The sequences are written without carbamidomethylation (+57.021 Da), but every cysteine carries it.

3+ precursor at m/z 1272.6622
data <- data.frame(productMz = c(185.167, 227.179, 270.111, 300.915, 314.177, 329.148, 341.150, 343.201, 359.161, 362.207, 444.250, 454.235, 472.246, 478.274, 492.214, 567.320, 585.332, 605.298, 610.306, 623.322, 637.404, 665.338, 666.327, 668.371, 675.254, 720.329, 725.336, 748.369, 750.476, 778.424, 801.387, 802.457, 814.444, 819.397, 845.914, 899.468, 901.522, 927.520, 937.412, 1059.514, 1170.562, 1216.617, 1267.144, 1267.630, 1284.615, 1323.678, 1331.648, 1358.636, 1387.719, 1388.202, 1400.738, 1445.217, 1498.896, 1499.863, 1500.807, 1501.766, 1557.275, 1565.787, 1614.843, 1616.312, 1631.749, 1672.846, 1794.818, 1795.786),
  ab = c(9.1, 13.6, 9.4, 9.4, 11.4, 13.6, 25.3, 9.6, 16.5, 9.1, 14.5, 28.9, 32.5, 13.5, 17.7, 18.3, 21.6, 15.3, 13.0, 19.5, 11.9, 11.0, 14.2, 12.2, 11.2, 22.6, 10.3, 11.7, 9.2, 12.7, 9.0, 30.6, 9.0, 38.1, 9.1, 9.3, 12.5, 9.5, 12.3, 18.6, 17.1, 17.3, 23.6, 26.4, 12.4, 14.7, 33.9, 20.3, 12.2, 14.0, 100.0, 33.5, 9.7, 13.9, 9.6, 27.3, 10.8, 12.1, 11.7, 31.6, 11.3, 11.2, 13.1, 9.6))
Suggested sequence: EASALLTQLDQLTSDDVVILSGSKPPSLPDDYYHK - 0.90
Elemental formula: C169H267N41O59
Monoisotopic mass: 3814.9153 Da
Bond coverage: 15 of 34
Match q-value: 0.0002
Protein match: Tagatose-6-phosphate kinase (pfkB, A0AAW9JNJ3)
Protein positions: 112-146
Measured neutral mass: 3814.965 Da
Order not shown by the fragments: E1-A4, S14-L20, S21-K24, P25-L28, P29-D30, Y32-K35
Labelled peaks: int LL at 227.179, b3-H2O at 270.111, int DVV at 314.177, b4-H2O at 341.150, int LTQ at 343.201, b4 at 359.161, a5 at 444.250, b5-H2O at 454.235, b5 at 472.246, b6-H2O at 567.320, b6 at 585.332, y4 at 610.306, y11^2 at 666.327, b7-H2O at 668.371, y5 at 725.336, b8 at 814.444, y15^2 at 845.914, b9 at 927.520, y7 at 937.412, y22^2 at 1216.617, y23^2 at 1267.144, y24^2 at 1323.678, y11 at 1331.648, y25^2 at 1387.719, y26^2 at 1445.217, y27^2 at 1501.766, y28-NH3^2 at 1557.275, y28^2 at 1565.787, y29^2 at 1616.312, y30^2 at 1672.846

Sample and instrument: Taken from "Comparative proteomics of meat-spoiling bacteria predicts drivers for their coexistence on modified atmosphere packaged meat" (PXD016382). The sample: material: bacterial cells; medium: meat simulation medium; time: exponential growth phase. The proteins had been digested by trypsin. Mass spectrometer: Q Exactive HF-X. Fragmentation method: HCD.